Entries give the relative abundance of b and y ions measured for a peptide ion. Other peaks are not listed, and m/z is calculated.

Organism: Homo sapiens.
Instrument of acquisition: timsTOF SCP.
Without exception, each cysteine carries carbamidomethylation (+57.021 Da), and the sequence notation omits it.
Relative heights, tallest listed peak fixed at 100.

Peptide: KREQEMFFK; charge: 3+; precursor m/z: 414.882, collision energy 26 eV
557.771:100 "y8(2+)" | 415.199:94 "y6(2+)" | 294.181:78 "y2" | 336.177:77 "b5(2+)" | 441.250:72 "y3" | 351.170:60 "y5(2+)" |
802.388:57 "b6" | 414.246:56 "b3" | 701.333:51 "y5" | 572.290:51 "y4" | 542.305:49 "b4" | 285.203:42 "b2" |
671.347:38 "b5" | 949.456:13 "b7"

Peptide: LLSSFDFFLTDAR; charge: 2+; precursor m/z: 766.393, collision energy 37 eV
462.231:100 "y4" | 575.315:83 "y5" | 984.479:80 "y8" | 314.207:78 "b3" | 1218.579:70 "y10" | 663.335:66 "b6" |
361.183:65 "y3" | 401.239:57 "b4" | 869.452:55 "y7" | 722.383:50 "y6" | 1305.611:45 "y11"

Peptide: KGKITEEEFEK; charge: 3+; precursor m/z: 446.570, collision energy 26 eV
552.266:100 "y4" | 427.303:69 "b4" | 423.224:59 "y3" | 605.304:52 "y10(2+)" | 681.309:37 "y5" | 810.352:28 "y6" |
911.399:27 "y7" | 915.478:21 "b8"

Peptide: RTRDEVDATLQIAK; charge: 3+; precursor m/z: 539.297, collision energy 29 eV
643.328:100 "b11(2+)" | 579.299:76 "b10(2+)" | 379.201:43 "b6(2+)" | 436.715:35 "b7(2+)" | 735.389:30 "b13(2+)" | 859.488:24 "y8" |
472.233:23 "b8(2+)" | 529.284:22 "b4" | 872.422:21 "b7" | 331.234:20 "y3" | 658.327:20 "b5" | 699.870:19 "b12(2+)" |
572.377:16 "y5" | 522.757:13 "b9(2+)" | 744.461:12 "y7" | 1157.591:11 "b10" | 1398.734:3 "b12"

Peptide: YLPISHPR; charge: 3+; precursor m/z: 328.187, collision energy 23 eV
496.263:100 "y4" | 609.347:89 "y5" | 353.703:61 "y6(2+)" | 272.172:56 "y2" | 706.399:35 "y6" | 409.231:32 "y3"

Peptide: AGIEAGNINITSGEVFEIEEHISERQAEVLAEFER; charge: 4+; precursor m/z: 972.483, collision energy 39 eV
371.193:100 "b4" | 1036.506:68 "y17(2+)" | 726.378:43 "b8" | 596.304:41 "y10(2+)" | 442.230:41 "b5" | 953.505:32 "b10" |
651.310:30 "y5" | 613.294:27 "b7" | 863.462:27 "y7"